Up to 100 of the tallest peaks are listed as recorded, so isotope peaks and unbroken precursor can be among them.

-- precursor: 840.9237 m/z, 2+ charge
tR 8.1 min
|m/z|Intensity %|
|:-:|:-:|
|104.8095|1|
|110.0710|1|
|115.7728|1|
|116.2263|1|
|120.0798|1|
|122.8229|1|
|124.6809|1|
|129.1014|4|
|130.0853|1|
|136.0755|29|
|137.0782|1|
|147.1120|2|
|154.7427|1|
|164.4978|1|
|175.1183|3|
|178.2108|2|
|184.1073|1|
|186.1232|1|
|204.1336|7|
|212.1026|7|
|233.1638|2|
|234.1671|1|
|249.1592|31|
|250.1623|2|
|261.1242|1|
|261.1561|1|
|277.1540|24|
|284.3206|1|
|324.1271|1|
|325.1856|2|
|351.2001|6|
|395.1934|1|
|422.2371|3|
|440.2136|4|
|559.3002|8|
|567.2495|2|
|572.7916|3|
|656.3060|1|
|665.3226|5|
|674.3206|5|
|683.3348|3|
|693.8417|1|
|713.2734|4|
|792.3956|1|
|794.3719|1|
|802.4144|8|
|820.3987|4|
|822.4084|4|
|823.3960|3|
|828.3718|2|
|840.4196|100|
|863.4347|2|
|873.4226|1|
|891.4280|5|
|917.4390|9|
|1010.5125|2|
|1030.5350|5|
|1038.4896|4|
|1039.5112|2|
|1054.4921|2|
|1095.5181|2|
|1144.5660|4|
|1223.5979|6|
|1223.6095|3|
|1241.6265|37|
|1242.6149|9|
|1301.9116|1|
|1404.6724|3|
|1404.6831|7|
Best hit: YLYPNIDKDHAFGK
Confidence: confident
Next best: -
Mods: none
Share of listed intensity explained: 55%
Bonds covered: 12 of 13
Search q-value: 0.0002
Precursor neutral mass: 1679.833 Da
Order taken from the database: Y1-L2
Identified fragments:
y1 147.11
y2 204.13
y3 351.20
y4 422.24
y5 559.30
y6 674.32
y7 802.41
y8 917.44
y9 1030.54
y10 1144.57
y10++ 572.79
y11 1241.63
y12 1404.68
b2 277.15
b3 440.21
y1-H2O 129.10
y1-NH3 130.09
y2-H2O 186.12
y6-H2O 656.31
y11-H2O 1223.61
y12-H2O++ 693.84
a2 249.16
internal PN-CO 184.11
internal PN 212.10
internal YP 261.12
internal DHA 324.13
internal PNI 325.19
internal PNIDKD 683.33
immonium H 110.07
immonium F 120.08
immonium Y 136.08
immonium Y isotope 137.08
a2 isotope 250.16

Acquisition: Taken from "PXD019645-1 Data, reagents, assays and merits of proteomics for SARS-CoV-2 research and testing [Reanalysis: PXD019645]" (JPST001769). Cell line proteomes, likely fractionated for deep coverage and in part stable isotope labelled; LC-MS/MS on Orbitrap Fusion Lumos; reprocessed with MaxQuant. For digestion, trypsin was used. The instrument in this experiment was Orbitrap Fusion Lumos.